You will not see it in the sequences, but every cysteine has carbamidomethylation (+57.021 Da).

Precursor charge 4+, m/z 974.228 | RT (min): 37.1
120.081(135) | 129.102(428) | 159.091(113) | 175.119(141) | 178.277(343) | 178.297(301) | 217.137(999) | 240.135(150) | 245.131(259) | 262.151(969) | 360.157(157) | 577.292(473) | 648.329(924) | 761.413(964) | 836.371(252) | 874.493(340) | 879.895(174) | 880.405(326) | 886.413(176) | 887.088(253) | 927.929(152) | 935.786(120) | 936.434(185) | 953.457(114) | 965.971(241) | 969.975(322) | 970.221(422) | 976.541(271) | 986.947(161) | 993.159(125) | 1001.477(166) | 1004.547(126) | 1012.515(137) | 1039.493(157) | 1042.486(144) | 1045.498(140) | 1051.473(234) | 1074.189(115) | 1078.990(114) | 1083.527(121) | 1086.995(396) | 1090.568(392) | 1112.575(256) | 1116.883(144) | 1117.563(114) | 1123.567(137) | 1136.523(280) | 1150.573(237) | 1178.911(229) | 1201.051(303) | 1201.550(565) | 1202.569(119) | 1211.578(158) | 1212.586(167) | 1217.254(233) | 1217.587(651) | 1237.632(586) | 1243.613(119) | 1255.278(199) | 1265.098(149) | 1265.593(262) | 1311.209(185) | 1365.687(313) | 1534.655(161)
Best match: MLDSTQDQTRQETHSLTEAVEKQFDTLLASLDSR
Posterior probability: 99%
Calculated monoisotopic mass: 3892.8749 Da | Intensity explained: 70% | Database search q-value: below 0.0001 | Protein's organism: Mus musculus | Residues the ladder does not order: M1-L2, S4-T13, D25-T26, S30-D32
Assignments: 120.081 [F immonium], 175.119 [y1], 217.137 [a2], 245.131 [b2], 262.151 [y2], 360.157 [b3], 577.292 [y5], 648.329 [y6], 761.413 [y7], 836.371 [b14^2], 874.493 [y8], 879.895 [b15^2], 880.405 [b15^2 iso1], 886.413 [b23^3], 927.929 [b16-NH3^2], 936.434 [b16^2], 969.975 [parent-NH3^4], 970.221 [parent-NH3^4 iso1], 986.947 [b17^2], 1051.473 [b18^2], 1086.995 [b19^2], 1090.568 [y10], 1136.523 [b20^2], 1178.911 [y31^3], 1201.051 [b21^2], 1201.550 [b21^2 iso1], 1211.578 [b32^3], 1217.254 [y32^3], 1217.587 [y32^3 iso1], 1237.632 [y11], 1265.098 [b22^2], 1265.593 [b22^2 iso1], 1365.687 [y12], 1534.655 [b13]

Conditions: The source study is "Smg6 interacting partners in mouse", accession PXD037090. The sample was prepared from Mus musculus. Recorded for this sample: material: chromatoid body from testis; genotype: Smg6 germ-cell conditional knockout (Ngn3-Cre); extract: DDX4 immunoprecipitation (chromatoid body isolation). Enzyme: trypsin. Acquisition details: instrument LTQ Orbitrap Elite, fragmentation HCD.